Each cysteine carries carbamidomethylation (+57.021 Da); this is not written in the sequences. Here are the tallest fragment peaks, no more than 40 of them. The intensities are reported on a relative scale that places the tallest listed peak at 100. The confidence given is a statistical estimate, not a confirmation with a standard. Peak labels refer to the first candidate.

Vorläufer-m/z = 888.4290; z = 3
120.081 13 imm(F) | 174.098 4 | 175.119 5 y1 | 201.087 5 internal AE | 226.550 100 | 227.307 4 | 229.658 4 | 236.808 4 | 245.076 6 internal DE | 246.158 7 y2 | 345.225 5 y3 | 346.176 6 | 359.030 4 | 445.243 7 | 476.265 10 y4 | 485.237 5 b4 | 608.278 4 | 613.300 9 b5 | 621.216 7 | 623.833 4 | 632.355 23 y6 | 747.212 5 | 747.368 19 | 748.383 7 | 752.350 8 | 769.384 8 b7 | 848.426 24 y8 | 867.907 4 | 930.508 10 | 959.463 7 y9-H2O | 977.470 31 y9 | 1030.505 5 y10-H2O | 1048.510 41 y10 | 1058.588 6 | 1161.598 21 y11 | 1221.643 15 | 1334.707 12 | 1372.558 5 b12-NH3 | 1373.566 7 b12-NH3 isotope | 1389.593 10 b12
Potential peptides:
1) IENQQGVDNFDEILAETDGVMVAR (0.99)
Chemical formula: C112H179N31O42S; Calculated mass: 2662.2545 Da; Mass error: +4.0 ppm; Order taken from the database: I1-Q4, G6-V7, D8-E12, T17-D18, G19-V20

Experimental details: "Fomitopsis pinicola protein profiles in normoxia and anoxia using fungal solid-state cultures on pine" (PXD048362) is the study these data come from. Sampled organism(s): Fomitopsis pinicola. Cleaved with trypsin. Spectra were acquired on Orbitrap Exploris 480.